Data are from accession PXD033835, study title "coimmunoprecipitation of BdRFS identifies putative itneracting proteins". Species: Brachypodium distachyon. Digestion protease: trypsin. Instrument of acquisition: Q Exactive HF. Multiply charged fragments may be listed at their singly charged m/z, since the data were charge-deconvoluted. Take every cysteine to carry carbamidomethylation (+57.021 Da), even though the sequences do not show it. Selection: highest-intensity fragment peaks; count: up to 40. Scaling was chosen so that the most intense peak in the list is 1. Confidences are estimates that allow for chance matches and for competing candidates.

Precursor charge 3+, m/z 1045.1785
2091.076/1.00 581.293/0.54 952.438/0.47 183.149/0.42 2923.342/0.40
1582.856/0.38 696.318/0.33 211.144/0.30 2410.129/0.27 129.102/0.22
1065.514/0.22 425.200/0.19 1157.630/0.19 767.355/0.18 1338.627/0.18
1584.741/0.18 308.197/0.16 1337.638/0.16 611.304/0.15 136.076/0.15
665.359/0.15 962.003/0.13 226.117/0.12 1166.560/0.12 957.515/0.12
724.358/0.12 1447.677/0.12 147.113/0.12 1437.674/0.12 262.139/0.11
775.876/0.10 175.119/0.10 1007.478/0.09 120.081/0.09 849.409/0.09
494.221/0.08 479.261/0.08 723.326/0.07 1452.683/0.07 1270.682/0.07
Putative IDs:
* LPPLSTDPNRCEVAFVGNTIGQAN(+0.98)GVYDK (confidence 99%)
Modifications: deamidation on N24
Molecular formula: C136H213N37O46S
Theoretical neutral mass: 3132.5186 Da
Explained intensity: 60%
Bond coverage: 16 of 28
Source protein: Thylakoid lumenal 17.4 kDa protein, chloroplastic (LOC100841350, A0A0Q3FCC2)
Protein positions: 73-101
Protein's organism: Brachypodium distachyon
Measured neutral mass: 3132.514 Da
Order not shown by the fragments: L4-D7, P8-A14, G17-N18, G21-Q22, G25-V26
Peak assignments:
2091.076/1.00(unknown) 581.293/0.54(y5) 952.438/0.47(y9) 183.149/0.42(a2) 2923.342/0.40(y27)
1582.856/0.38(unknown) 696.318/0.33(y6) 211.144/0.30(b2) 2410.129/0.27(y22) 129.102/0.22(y1-H2O)
1065.514/0.22(y10) 425.200/0.19(y3) 1157.630/0.19(unknown) 767.355/0.18(y7) 1338.627/0.18(unknown)
1584.741/0.18(unknown) 308.197/0.16(b3) 1337.638/0.16(y13) 611.304/0.15(int PPLSTD) 136.076/0.15(imm Y)
665.359/0.15(unknown) 962.003/0.13(unknown) 226.117/0.12(unknown) 1166.560/0.12(y11) 957.515/0.12(unknown)
724.358/0.12(unknown) 1447.677/0.12(unknown) 147.113/0.12(y1) 1437.674/0.12(unknown) 262.139/0.11(y2)
775.876/0.10(b14++) 175.119/0.10(unknown) 1007.478/0.09(y28+++) 120.081/0.09(imm F) 849.409/0.09(b15++)
494.221/0.08(unknown) 479.261/0.08(unknown) 723.326/0.07(unknown) 1452.683/0.07(unknown) 1270.682/0.07(unknown)